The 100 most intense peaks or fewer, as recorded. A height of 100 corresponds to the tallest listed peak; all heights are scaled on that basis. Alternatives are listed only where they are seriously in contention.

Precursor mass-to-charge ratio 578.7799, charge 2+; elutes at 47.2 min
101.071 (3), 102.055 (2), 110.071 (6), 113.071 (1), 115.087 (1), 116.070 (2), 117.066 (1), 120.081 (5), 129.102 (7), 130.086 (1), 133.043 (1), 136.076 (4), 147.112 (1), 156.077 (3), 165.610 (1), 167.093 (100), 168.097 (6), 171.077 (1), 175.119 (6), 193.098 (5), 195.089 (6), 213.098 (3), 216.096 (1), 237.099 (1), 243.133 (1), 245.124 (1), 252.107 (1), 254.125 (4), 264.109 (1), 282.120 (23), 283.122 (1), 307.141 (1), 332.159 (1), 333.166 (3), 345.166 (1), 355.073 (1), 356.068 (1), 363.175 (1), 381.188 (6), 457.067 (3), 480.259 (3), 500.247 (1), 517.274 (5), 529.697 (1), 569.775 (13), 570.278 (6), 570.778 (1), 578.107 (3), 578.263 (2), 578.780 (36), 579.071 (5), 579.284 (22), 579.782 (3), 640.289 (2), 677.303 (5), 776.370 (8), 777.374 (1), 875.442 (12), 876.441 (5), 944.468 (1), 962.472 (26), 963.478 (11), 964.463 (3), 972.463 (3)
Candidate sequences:
#1 H(cam)SVVC(cam)PASSR (55%)
#2 (cam)-HSVVC(cam)PASSR (35%)
Same sequence; the site is what is uncertain.
Protein match: Lymphocyte antigen 6D (LY6D, Q14210)
Organism: Homo sapiens
Fragment annotation for the first candidate:
* 110.071 = imm. H
* 133.043 = imm. C(cam)
* 167.093 = a1
* 168.097 = a1 isotope
* 175.119 = y1
* 245.124 = y2-NH3
* 254.125 = a2
* 264.109 = b2-H2O
* 282.120 = b2
* 283.122 = b2 isotope
* 332.159 = y3-NH3
* 363.175 = b3-H2O
* 381.188 = b3
* 480.259 = b4
* 500.247 = y5-NH3
* 517.274 = y5
* 569.775 = p-H2O(2+)
* 570.278 = p-H2O(2+) isotope
* 570.778 = p-H2O(2+) 2nd isotope
* 578.780 = p(2+)
* 579.284 = p(2+) isotope
* 579.782 = p(2+) 2nd isotope
* 640.289 = b5
* 677.303 = y6
* 776.370 = y7
* 777.374 = y7 isotope
* 875.442 = y8
* 876.441 = y8 isotope
* 944.468 = y9-H2O
* 962.472 = y9
* 963.478 = y9 isotope

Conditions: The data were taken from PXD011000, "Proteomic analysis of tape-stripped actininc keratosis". Source organism: Homo sapiens. The sample: material: skin stratum corneum (tape strip); clinical group: normal skin. Cleavage enzyme: trypsin. Instrument: Q Exactive (fragmentation by HCD).